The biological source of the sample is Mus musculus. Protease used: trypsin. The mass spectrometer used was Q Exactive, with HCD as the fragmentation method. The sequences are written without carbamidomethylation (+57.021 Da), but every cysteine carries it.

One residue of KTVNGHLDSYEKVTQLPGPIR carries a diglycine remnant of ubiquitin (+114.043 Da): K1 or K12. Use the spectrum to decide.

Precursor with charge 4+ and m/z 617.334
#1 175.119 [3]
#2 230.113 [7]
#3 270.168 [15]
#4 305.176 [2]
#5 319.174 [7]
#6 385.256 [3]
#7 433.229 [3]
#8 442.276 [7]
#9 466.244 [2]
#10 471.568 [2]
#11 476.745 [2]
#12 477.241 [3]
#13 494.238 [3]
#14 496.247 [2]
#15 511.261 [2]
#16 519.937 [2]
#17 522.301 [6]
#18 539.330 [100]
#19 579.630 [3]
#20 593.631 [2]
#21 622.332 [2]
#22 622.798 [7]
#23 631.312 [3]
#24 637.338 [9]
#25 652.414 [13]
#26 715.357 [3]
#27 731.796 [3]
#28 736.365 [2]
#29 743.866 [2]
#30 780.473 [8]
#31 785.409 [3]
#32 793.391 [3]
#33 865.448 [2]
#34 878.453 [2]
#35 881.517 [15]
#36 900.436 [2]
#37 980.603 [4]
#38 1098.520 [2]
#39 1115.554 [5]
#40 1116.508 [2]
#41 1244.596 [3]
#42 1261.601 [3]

It is K12, and not K1, that fits b6++ at 319.174, b11++ at 622.798 and b10 at 1115.554. Localized to K12: KTVNGHLDSYEK(+114.04)VTQLPGPIR.

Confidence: secure, 99%
Peak identities: 539.33 -> y5, 881.52 -> y8, 270.17 -> y5++, 652.41 -> y6, 637.34 -> b6, 780.47 -> y7, 319.17 -> b6++, 442.28 -> y4, 622.80 -> b11++, 230.11 -> int(TQ), 522.30 -> y5-NH3, 1115.55 -> b10, 385.26 -> y3, 1244.60 -> b11, 175.12 -> y1, 433.23 -> b8++, 743.87 -> b12++, 476.75 -> b9++, 865.45 -> b8, 1098.52 -> b10-NH3, 496.25 -> b12+++